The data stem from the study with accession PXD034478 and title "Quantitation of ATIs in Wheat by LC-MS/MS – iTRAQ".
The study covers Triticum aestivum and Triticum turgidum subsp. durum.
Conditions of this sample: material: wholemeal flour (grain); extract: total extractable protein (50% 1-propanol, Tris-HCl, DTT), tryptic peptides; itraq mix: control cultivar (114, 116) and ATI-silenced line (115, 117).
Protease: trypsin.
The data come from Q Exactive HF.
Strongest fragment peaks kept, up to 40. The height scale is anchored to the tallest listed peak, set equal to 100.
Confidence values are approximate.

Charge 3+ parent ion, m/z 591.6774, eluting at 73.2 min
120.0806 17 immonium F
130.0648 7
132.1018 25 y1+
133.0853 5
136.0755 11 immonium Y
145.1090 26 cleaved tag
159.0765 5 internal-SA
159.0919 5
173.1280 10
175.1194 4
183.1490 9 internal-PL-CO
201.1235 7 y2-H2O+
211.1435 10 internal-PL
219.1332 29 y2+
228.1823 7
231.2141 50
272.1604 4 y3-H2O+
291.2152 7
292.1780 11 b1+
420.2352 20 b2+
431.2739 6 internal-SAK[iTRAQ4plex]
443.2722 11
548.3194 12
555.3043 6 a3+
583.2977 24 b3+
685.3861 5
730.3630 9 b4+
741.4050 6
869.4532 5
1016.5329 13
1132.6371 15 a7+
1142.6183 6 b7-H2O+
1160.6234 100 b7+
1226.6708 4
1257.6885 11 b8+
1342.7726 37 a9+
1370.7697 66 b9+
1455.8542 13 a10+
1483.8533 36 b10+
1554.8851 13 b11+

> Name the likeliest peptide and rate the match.
[iTRAQ4plex]-FQYFSAK[iTRAQ4plex]PLLASL, almost certain

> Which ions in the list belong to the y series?
y1 and y2.

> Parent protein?
Cupin type-1 domain-containing protein (TRITD_4Bv1G004760, A0A9R0W6U3, Triticum turgidum), residues 289 to 301 (other genes whose proteins hold it: 6).

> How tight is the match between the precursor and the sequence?
The expected m/z is 591.6778, making the error -0.7 ppm.

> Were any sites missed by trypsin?
No.